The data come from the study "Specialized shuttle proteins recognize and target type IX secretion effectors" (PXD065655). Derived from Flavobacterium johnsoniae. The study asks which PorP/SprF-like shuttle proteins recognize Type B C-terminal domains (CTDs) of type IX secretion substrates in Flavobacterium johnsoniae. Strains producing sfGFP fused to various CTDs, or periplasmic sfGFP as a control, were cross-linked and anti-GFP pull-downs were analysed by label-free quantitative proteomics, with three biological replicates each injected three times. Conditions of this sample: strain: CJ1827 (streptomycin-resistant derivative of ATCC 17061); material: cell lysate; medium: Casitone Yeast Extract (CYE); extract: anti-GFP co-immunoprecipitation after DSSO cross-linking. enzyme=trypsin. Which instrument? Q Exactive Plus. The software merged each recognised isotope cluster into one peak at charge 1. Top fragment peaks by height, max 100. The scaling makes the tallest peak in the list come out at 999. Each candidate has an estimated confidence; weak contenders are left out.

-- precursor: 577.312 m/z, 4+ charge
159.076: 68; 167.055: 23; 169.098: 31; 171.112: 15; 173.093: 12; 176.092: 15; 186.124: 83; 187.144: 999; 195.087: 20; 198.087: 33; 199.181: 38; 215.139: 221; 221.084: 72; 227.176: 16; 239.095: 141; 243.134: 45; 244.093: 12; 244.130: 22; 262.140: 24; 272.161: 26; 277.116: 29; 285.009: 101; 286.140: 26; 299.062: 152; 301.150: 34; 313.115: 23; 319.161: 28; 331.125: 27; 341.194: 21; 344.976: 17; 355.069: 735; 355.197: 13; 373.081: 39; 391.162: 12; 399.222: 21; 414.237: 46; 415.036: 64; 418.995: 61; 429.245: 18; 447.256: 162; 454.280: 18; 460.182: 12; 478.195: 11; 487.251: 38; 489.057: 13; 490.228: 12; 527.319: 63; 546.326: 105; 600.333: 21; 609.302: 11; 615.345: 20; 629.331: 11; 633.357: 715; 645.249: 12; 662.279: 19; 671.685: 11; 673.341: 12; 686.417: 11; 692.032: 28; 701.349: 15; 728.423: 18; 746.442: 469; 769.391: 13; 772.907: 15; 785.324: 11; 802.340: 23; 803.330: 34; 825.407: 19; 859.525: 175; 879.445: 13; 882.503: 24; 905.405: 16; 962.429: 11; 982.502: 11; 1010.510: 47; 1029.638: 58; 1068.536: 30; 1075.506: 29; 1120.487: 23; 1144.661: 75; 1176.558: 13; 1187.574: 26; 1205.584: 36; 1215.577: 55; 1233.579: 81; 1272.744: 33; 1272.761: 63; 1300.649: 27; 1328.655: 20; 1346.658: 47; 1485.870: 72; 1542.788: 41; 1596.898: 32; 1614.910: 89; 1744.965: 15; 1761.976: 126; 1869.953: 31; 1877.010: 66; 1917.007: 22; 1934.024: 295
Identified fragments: y2 at 319.161, y3 at 447.256, y4 at 546.326, y5 at 633.357, y6 at 746.442, y7 at 859.525, y9 at 1029.638, y10 at 1144.661, y11 at 1272.744, y12²⁺ at 686.417, y13 at 1485.870, y14 at 1614.910, y15 at 1761.976, y16 at 1877.010, y17 at 1934.024, b2 at 215.139, b3 at 272.161, y2-H2O at 301.150, y3-H2O at 429.245, y5-H2O at 615.345, y14-H2O at 1596.898, y15-NH3 at 1744.965, y17-NH3 at 1917.007, b4-H2O at 355.197, b15-H2O at 1542.788, a2 at 187.144, internal-GT at 159.076, internal-LG at 171.112, internal-LL-CO at 199.181, internal-LL at 227.176, internal-EN at 244.093, internal-KD at 244.130, internal-FE at 277.116, internal-DGL at 286.140, internal-GTGD at 331.125, internal-FEN at 391.162, internal-DGLL at 399.222, internal-KDGL at 414.237, internal-SVKD[+57.0215] at 487.251, internal-FENV at 490.228
Ranking: {"TLGTGDFENVKDGLLISVKD[+57.0215]K": 0.50, "TLGTGDFENVKDGLLISVK[+57.0215]DK": 0.20}
Neutral mass: 2305.219 Da